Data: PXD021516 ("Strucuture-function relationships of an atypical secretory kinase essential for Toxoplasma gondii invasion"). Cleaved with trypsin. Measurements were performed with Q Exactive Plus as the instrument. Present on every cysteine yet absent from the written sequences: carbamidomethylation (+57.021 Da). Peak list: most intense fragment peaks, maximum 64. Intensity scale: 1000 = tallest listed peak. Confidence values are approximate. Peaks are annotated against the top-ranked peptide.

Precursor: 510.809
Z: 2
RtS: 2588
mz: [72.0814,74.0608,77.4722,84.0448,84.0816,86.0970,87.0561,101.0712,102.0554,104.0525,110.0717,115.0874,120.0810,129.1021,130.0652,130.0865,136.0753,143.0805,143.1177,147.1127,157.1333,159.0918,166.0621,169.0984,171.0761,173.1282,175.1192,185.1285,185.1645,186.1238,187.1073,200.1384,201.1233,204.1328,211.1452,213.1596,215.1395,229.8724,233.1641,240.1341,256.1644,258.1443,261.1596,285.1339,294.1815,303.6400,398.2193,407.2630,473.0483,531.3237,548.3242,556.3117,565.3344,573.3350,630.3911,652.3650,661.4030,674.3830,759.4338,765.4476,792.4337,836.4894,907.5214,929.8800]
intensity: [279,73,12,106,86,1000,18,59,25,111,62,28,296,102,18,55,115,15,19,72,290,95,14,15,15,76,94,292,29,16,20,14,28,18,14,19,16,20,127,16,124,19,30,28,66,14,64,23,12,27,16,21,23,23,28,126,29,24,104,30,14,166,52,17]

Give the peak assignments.
immonium T = 74.0608; immonium K-17 = 84.0816; immonium L/I = 86.0970; int. AA-28 = 115.0874; immonium F = 120.0810; y1-18 = 129.1021; y1-17 = 130.0865; int. AA = 143.0805; y1 = 147.1127; a2 = 157.1333; int. LS-28 = 173.1282; b2 = 185.1285; int. LS = 201.1233; int. TL = 215.1395; int. LF-28 = 233.1641; int. LSG-18 = 240.1341; b3 = 256.1644; int. LSG = 258.1443; int. LF = 261.1596; y2 = 294.1815; y3 = 407.2630; y5 = 565.3344; y6 = 652.3650; y7 = 765.4476; y8 = 836.4894; y9 = 907.5214

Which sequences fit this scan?
LAALSGTLFK
Confidence in the match: 99%

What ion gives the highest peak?
The ion immonium L/I accounts for m/z 86.0970: the immonium ion of leucine or isoleucine.

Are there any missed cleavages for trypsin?
There are none.

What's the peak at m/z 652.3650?
The peak at m/z 652.3650 comes from y6, that is, the last 6 residues (SGTLFK), charge 1+.

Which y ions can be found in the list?
y1, y2, y3, y5, y6, y7, y8 and y9.